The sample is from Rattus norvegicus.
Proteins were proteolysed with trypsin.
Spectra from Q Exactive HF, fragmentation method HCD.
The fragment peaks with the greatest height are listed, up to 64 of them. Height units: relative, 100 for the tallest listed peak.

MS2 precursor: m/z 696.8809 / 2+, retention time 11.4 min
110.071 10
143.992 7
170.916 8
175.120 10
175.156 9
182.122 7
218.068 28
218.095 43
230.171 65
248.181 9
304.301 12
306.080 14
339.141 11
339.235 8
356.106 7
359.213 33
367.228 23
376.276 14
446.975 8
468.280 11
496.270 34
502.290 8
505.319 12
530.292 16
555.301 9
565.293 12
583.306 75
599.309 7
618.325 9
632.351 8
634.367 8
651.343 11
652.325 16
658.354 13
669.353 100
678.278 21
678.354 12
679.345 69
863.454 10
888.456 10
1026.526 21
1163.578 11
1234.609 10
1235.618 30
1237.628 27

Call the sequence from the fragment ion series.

Precursor (2+) at m/z 696.8809: neutral mass 1391.747 Da.

With water plus a proton (19.018) as the starting point, the y ladder from the C-terminus reads:
y1 376.276: +357.258 = K(+229.16)
y2 505.319: +129.043 = E
y3 634.367: +129.048 = E
y5 863.454: +229.087 = tentatively D + N, or Q + T, order unknown
y6 1026.526: +163.072 = Y
Last y ion to whole peptide (MH+): 366.23 = H with the terminal +229.16

For the b series, read from the N-terminus and start from a proton (1.007):
b1 367.228: +366.221 = H with the terminal +229.16
b2 530.292: +163.064 = Y
b3 658.354: +128.062 = Q
b5 888.456: +230.102 = tentatively E + T, or M + V, order unknown
Delta (MH+ - H2O - last b): 486.29 = tentatively E + K(+229.16), order unknown

b 658.354 plus y 634.367 differs from the neutral mass plus two protons by 101.04 = T

The peptide assignment is (tmt)-HYQTEEK(tmt), for which the calculated mass is 1391.745 Da.

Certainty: very strong
Identified fragments: 376.276 is y1, 505.319 is y2, 634.367 is y3, 863.454 is y5, 1026.526 is y6, 367.228 is b1, 530.292 is b2, 658.354 is b3, 888.456 is b5, 339.235 is a1, 502.290 is a2, 110.071 is imm. H, 230.171 is intact tag